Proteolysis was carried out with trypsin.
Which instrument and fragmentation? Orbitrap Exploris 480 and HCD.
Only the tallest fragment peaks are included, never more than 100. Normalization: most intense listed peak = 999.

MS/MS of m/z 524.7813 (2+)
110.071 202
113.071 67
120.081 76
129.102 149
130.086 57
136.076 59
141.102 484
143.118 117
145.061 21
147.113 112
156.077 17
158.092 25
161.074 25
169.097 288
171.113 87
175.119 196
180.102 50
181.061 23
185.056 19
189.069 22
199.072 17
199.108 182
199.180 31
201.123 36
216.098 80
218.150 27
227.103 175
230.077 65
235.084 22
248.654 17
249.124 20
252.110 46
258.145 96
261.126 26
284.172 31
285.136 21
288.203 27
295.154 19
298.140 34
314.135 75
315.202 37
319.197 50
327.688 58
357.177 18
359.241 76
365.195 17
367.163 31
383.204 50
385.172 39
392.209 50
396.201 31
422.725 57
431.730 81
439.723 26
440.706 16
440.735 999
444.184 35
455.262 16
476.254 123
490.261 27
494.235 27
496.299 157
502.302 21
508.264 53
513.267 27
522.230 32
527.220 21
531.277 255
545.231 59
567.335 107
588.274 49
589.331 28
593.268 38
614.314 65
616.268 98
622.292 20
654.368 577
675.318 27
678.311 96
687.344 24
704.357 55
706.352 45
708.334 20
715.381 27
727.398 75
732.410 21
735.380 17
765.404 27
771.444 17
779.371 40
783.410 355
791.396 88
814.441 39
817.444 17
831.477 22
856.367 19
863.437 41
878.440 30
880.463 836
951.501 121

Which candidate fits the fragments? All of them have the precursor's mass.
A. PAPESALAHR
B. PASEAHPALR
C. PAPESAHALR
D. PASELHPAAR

Pick C, PAPESAHALR. For the b and y ions, the match counts are 13 for A, 10 for B, 15 for C and 7 for D.

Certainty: firm, 99%
Interpreted peaks: 440.74 [y8^2], 880.46 [y8], 654.37 [y6], 141.10 [a2], 783.41 [y7], 169.10 [b2], 110.07 [imm(H)], 175.12 [y1], 199.11 [internal PE-CO], 227.10 [internal PE], 496.30 [y4], 476.25 [y9^2], 951.50 [y9], 567.34 [y5], 431.73 [y8-H2O^2], 359.24 [y3], 314.14 [internal PES], 327.69 [y6^2], 392.21 [y7^2], 383.20 [y7-H2O^2], 863.44 [y8-NH3], 385.17 [internal APES], 593.27 [internal PESAHA], 298.14 [internal APE], 522.23 [internal PESAH], 284.17 [y5^2], 765.40 [y7-H2O], 288.20 [y2], 158.09 [y1-NH3]